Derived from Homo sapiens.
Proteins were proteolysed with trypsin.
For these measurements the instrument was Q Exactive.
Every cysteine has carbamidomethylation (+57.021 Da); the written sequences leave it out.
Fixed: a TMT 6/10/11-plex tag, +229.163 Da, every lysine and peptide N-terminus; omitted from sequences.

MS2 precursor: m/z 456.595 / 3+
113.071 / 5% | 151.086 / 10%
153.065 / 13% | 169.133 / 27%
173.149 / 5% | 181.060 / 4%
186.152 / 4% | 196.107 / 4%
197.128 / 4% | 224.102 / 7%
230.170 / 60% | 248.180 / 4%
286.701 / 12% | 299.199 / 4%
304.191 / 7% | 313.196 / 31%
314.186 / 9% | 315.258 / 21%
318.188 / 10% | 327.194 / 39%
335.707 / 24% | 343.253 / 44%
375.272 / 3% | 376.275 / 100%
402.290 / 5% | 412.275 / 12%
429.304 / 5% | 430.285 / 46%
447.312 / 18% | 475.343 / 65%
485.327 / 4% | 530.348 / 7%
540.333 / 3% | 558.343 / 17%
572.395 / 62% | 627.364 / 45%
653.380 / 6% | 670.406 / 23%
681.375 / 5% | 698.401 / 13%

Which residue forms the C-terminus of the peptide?
K, lysine.

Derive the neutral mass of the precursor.
Subtract 1.00728 from the m/z and multiply the result by 3: 1366.763 Da.

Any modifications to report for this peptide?
Yes, phosphorylation on S4.

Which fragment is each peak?
376.275 is y1, 475.343 is y2, 572.395 is y3, 286.701 is y3^2+, 343.253 is b1, 430.285 is b2, 558.343 is b3, 412.275 is b2-H2O, 540.333 is b3-H2O, 627.364 is b4-H3PO4, 698.401 is b5-H3PO4, 315.258 is a1, 402.290 is a2, 530.348 is a3, 169.133 is internal-PV-CO, 197.128 is internal-PV, 230.170 is whole tag

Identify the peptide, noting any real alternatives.
ISQS[Phospho]APVK, 0.99

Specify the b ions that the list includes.
b1, b2 and b3.

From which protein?
Transcriptional coactivator YAP1 (YAP1, P46937), residues 273 to 280.

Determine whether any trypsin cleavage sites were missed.
No site was missed.